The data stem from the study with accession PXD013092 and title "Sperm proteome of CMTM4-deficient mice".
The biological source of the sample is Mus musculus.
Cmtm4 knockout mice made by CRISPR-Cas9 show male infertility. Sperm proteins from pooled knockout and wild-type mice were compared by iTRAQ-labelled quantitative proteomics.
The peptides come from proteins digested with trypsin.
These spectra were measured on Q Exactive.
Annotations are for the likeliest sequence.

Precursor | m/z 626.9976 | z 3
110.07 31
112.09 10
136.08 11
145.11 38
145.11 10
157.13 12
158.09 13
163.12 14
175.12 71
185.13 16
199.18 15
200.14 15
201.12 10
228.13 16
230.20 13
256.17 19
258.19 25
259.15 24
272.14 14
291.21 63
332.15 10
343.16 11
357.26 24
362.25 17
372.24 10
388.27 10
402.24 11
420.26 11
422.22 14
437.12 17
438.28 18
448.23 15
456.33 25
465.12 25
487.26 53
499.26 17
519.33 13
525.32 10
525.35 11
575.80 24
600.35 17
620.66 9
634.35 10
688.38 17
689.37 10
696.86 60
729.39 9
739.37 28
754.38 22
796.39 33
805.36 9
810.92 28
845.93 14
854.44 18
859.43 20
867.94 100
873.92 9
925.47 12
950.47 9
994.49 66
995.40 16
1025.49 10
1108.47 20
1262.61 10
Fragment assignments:
m/z 112.09: immonium R-NH3
m/z 136.08: immonium Y
m/z 145.11: cleaved tag
m/z 158.09: y1-NH3
m/z 175.12: y1
m/z 259.15: b1
m/z 272.14: y2-NH3
m/z 372.24: b2
m/z 402.24: y3
m/z 487.26: b3
m/z 499.26: y4-NH3
m/z 575.80: y9 2+
m/z 600.35: b4
m/z 696.86: y11 2+
m/z 729.39: b5
m/z 739.37: b11 2+
m/z 754.38: y12 2+
m/z 810.92: y13 2+
m/z 994.49: y8
m/z 1262.61: y10-NH3
Best hit: [iTRAQ4plex]-NLDIERP[Oxidation]TYTNLNR
Confidence: 0.35
Runners-up: none in contention